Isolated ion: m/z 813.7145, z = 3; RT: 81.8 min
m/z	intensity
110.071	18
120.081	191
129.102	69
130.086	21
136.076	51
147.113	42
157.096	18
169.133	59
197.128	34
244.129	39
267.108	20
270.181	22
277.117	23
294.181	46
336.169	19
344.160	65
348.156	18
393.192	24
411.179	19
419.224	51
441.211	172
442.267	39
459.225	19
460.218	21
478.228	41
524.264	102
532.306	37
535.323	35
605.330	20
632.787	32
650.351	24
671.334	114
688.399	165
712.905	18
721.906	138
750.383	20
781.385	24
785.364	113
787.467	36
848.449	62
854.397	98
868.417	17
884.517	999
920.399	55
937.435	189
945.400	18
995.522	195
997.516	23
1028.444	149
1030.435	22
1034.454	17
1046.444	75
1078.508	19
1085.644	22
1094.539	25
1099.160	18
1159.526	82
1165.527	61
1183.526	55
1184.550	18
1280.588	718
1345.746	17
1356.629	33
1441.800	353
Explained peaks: 147.113 y1 +K, 294.181 y2 +F, 535.323 y4 +QI, 650.351 y5 +D, 781.385 y6 +M, 868.417 y7 +S, 1183.526 y10 +SNN, 1280.588 y11 +P, 411.179 b3 +HLC[+57.0215], 524.264 b4 +I, 671.334 b5 +F, 336.169 b5++, 785.364 b6 +N, 393.192 b6++, 945.400 b7 +C[+57.0215], 1046.444 b8 +T, 1159.526 b9 +L, 129.102 y1-H2O, 130.086 y1-NH3, 1078.508 y9-H2O, 1165.527 y10-H2O, 1028.444 b8-H2O, 110.071 imm(H), 120.081 imm(F)
First choice: HLC[+57.0215]IFNC[+57.0215]TLPSNNSMDQIFK, probability 0.99
PTMs: carbamidomethylation on C3 and carbamidomethylation on C7
Molecular formula: C105H163N29O32S3
Monoisotopic mass: 2438.1181 Da
Mass error: +1.5 ppm
Intensity explained: 38%
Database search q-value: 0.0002
Protein: Male fertility factor kl3 (kl-3, A8Y5B7)
Protein positions: 2689-2708
Observed mass: 2438.122 Da
Residues the ladder does not order: H1-C3, S11-N13, Q17-I18

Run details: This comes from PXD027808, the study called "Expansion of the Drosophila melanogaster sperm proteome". Species of origin: Drosophila melanogaster. Sample details: strain: w1118; material: sperm from seminal vesicles; time: 7 days old; medium: cornmeal medium. Protein digestion was performed with trypsin. MS used: Q Exactive.